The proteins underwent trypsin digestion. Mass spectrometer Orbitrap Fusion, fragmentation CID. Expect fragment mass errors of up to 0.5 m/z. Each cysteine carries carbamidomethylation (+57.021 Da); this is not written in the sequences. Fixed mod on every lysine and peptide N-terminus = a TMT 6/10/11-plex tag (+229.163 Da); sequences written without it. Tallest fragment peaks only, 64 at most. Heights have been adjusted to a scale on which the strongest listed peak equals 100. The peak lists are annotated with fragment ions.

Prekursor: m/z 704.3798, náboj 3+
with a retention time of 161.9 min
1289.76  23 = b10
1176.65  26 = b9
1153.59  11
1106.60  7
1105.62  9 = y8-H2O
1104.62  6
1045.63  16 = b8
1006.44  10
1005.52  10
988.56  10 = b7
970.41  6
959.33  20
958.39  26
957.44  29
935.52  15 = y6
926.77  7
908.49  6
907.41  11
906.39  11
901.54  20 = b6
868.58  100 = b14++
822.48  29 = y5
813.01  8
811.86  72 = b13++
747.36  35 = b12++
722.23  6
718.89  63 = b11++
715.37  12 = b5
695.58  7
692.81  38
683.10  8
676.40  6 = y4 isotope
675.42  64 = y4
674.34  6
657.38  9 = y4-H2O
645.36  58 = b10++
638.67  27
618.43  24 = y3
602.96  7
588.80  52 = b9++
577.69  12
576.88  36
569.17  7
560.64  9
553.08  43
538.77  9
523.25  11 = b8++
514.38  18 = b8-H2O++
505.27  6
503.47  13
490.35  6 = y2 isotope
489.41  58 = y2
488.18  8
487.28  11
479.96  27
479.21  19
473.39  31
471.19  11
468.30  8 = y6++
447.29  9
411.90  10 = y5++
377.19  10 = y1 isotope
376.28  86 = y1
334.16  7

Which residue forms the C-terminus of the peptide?
Lysine, written K.

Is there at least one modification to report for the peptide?
Modifications to report: none.

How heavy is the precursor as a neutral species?
2110.118 Da; that is (m/z − 1.00728) times 3.

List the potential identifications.
GAIDEWSGMLFGELK
Match probability: 0.99

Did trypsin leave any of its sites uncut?
No.

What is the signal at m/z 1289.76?
It is b10 at m/z 1289.76: the first 10 residues (GAIDEWSGML), charge 1+.

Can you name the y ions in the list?
y1, y2, y3, y4, y5 and y6.